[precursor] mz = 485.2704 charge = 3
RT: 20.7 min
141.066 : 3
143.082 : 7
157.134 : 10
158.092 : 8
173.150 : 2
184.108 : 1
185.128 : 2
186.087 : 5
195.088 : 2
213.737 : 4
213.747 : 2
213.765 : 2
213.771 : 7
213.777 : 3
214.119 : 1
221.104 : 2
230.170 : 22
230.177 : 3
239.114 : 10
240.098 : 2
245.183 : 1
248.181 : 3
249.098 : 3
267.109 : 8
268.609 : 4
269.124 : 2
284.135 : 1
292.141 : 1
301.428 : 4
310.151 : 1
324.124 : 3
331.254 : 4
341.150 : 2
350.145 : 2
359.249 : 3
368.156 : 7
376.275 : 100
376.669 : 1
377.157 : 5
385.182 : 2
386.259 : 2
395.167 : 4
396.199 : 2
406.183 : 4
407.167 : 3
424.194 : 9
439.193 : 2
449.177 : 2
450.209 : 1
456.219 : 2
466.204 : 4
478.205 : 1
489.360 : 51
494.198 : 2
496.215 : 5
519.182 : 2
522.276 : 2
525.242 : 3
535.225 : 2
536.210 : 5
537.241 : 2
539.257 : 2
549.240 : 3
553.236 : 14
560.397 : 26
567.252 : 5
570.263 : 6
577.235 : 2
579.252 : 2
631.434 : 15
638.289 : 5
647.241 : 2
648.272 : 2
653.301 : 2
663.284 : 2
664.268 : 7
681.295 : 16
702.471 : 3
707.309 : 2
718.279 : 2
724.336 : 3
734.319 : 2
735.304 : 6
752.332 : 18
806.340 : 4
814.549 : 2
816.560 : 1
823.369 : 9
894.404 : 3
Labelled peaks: [(143.082, "int. AA"), (157.134, "int. AL-CO"), (158.092, "a2"), (185.128, "int. AL"), (186.087, "b2"), (214.119, "int. AAA"), (221.104, "int. TH-H2O"), (230.170, "intact tag"), (239.114, "int. TH"), (245.183, "y2++"), (249.098, "int. HE-H2O"), (267.109, "int. HE"), (268.609, "b5-NH3++"), (269.124, "b3-H2O"), (292.141, "int. ATH-H2O"), (310.151, "int. ATH"), (341.150, "b6++"), (359.249, "y1-NH3"), (368.156, "b7-NH3++"), (376.275, "y1"), (376.669, "b7++"), (377.157, "int. HEQ-H2O"), (395.167, "int. HEQ"), (396.199, "a4"), (406.183, "b4-H2O"), (407.167, "b4-NH3"), (424.194, "b4"), (439.193, "b9-NH3++"), (466.204, "int. HEQA"), (489.360, "y2"), (496.215, "int. THEQ"), (525.242, "a5"), (535.225, "b5-H2O"), (536.210, "b5-NH3"), (553.236, "b5"), (560.397, "y3"), (631.434, "y4"), (653.301, "a6"), (663.284, "b6-H2O"), (664.268, "b6-NH3"), (681.295, "b6"), (702.471, "y5"), (724.336, "a7"), (734.319, "b7-H2O"), (735.304, "b7-NH3"), (752.332, "b7"), (806.340, "b8-NH3"), (823.369, "b8"), (894.404, "b9")]
Possible sequences:
  NATHEQAAAALK[TMT6plex] 0.99
Mods: a TMT 6/10/11-plex tag on K12 | Formula: C59[13C]4H105N18[15N]O20 | Intensity explained: 81% | Cleavages seen: 9 of 11 | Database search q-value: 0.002 | Protein match: Disks large homolog 3 (Dlg3, P70175) | Location: 460-471 | Taxon: Mus musculus | Precursor neutral mass: 1452.789 Da | Residues whose order the peaks leave open: N1-A2, T3-H4

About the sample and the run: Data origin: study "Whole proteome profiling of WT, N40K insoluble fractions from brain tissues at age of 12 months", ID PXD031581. Sample origin: Mus musculus. Sample conditions: run type: fraction series; material: hippocampus; time: 12 months of age; extract: RIPA-insoluble fraction (8 M urea, 2% SDS); tmt mix: wild type and N40K transgenic; fraction: 25. The peptides result from digestion with trypsin. Instrument used: Q Exactive HF. Fragmentation used: HCD.